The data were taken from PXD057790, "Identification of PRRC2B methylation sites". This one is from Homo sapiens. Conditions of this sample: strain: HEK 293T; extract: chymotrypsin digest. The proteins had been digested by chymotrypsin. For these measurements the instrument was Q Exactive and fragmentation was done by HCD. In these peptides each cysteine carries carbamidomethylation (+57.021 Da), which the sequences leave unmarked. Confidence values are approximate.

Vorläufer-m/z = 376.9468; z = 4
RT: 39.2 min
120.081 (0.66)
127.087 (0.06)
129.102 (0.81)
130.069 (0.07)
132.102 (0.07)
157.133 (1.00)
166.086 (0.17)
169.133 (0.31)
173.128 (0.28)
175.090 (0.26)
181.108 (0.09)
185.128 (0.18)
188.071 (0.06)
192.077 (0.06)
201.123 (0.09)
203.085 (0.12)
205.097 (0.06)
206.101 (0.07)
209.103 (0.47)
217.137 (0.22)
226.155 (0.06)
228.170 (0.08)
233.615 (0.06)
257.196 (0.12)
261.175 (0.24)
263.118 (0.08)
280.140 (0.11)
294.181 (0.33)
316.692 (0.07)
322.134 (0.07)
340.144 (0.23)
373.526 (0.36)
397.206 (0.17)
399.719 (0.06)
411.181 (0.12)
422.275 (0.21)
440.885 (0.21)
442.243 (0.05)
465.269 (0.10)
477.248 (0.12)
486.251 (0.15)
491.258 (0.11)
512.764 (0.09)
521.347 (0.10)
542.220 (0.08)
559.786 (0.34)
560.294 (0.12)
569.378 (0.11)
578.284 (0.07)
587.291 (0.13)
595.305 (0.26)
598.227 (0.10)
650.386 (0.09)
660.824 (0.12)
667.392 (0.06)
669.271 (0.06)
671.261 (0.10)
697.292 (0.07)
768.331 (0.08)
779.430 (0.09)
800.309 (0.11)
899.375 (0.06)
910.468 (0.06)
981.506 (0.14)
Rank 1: ALMAHAMEEVKKF, probability 0.99
Modifications: none; Calculated mass: 1503.7578 Da; Mass error: +0.2 ppm; Explained intensity: 61%; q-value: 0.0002; Protein match: KH domain-containing, RNA-binding, signal transduction-associated protein 1 (KHDRBS1, Q07666); Protein positions: 242-254; Measured neutral mass: 1503.758 Da
Annotation: 120.08 is immonium F, 157.13 is a2, 166.09 is y1, 175.09 is internal MA-CO, 181.11 is internal AH-CO, 185.13 is b2, 203.09 is internal MA, 209.10 is internal AH, 228.17 is internal VK, 257.20 is internal KK, 261.18 is y4++, 280.14 is internal AHA, 294.18 is y2, 316.69 is y5-H2O++, 340.14 is internal MAH, 373.53 is y9+++, 397.21 is y10+++, 411.18 is internal MAHA, 422.28 is y3, 440.89 is y11+++, 491.26 is y8++, 521.35 is y4, 559.79 is y9++, 595.31 is b6, 650.39 is y5, 660.82 is y11++, 779.43 is y6, 910.47 is y7, 981.51 is y8